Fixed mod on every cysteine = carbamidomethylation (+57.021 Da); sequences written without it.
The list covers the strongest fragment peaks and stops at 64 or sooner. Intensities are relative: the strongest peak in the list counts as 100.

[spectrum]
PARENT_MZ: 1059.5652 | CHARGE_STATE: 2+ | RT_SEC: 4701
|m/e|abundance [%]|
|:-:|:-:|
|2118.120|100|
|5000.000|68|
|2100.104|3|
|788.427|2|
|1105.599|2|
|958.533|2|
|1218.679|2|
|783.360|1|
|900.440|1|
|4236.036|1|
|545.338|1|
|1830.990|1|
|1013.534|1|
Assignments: y4 545.34, y7 788.43, y9 958.53, y10 1105.60, y11 1218.68, b10 900.44, b11 1013.53, b9-H2O 783.36, parent 2118.12
Ranking:
1. SGAAQGLSEVIFGLGADRLEK - 0.90
Calculated mass: 2117.1117 Da
Mass error: +2.0 ppm
Backbone bonds with an ion: 5 of 20
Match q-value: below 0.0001
Measured neutral mass: 2117.116 Da

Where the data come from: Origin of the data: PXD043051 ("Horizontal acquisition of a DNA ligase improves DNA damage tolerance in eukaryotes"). The sample was obtained from Adineta vaga. Soluble protein extraction by Dounce lysis, dialysis, FASP tryptic digestion, nanoUHPLC (C18 25 cm) on timsTOF Pro (Bruker) nanoLC-MS/MS. Sample details: material: whole animal soluble protein extract. Protease: trypsin. The mass spectrometer was timsTOF Pro.